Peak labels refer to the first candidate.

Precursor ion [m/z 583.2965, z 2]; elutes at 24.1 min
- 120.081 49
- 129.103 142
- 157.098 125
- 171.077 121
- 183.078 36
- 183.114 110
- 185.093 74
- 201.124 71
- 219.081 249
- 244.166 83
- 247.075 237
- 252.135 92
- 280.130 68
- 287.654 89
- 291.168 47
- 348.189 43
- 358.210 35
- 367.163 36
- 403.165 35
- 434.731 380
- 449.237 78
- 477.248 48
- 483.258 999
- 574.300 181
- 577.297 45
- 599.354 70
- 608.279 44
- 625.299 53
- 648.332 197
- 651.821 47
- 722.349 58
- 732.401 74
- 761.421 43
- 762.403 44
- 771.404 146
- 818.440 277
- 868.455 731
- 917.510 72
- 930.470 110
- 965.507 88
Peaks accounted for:
  244.166 y2 +PK
  358.210 y3 +N
  599.354 y5 +LQ
  771.404 y7 +GD
  868.455 y8 +P
  434.731 y8^2
  965.507 y9 +P
  483.258 y9^2
  129.103 y1-H2O
  183.078 b2-H2O
  280.130 b3-H2O
  157.098 int. SP-CO
  185.093 int. SP
  252.135 int. PPG
  367.163 int. PPGD
  625.299 int. PGDLQN
Best candidate: [+42.0106]-ASPPGDLQNPK
Conf.: 99%
Modifications: acetylation on the N-terminus | Formula: C50H80N14O18 | Calculated monoisotopic mass: 1164.5775 Da | Precursor error: +0.8 ppm | Backbone bonds with an ion: 6 of 10 | Protein match: DNA fragmentation factor subunit alpha (DFFA, O00273) | Protein positions: 314-324 | Protein's organism: Homo sapiens | Observed mass: 1164.578 Da

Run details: In terms of species, the sample is from Homo sapiens. Peptides were produced with trypsin as the protease. The spectra were recorded with HCD fragmentation.